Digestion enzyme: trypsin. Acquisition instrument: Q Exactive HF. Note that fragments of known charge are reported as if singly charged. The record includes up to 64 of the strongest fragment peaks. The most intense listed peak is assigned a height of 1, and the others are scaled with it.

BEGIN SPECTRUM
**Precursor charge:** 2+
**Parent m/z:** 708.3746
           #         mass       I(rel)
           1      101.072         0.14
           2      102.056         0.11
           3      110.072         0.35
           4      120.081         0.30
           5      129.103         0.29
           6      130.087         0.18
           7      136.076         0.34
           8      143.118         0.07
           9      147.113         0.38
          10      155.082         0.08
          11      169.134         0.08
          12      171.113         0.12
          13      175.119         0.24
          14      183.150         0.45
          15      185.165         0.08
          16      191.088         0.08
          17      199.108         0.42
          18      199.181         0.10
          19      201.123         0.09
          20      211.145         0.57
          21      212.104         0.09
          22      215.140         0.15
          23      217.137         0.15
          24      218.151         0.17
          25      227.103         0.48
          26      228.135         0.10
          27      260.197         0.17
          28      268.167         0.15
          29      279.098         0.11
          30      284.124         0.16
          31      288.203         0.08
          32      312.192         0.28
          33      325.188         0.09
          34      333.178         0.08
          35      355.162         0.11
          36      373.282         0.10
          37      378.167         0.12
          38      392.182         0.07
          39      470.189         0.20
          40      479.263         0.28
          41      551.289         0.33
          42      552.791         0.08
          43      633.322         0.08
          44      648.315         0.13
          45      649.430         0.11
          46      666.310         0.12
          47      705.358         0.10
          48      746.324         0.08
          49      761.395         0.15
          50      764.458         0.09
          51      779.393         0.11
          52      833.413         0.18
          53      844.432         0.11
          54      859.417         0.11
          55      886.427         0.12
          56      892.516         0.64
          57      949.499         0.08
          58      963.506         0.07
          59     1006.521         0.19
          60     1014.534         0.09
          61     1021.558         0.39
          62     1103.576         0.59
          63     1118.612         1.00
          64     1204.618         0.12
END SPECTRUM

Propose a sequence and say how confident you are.
[Gln->pyro-Glu]-QSVPEGADLYLLK - 0.99

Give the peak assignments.
147.113 = y1, 260.197 = y2, 373.282 = y3, 649.430 = y5, 764.458 = y6, 892.516 = y8, 1021.558 = y9, 1118.612 = y10, 129.103 = y1-H2O, 130.087 = y1-NH3, 378.167 = b4-NH3, 284.124 = int PEG, 355.162 = int PEGA, 392.182 = int DLY, 470.189 = int PEGAD, 101.072 = Q immonium, 102.056 = E immonium, 136.076 = Y immonium

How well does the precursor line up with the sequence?
The theoretical value, m/z 708.3745, yields a relative error of +0.2 ppm.

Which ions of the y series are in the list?
y1, y2, y3, y5, y6, y8, y9 and y10.

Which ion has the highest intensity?
m/z 1118.612 is identified as y10, representing the last 10 residues (PEGADLYLLK), charge 1+.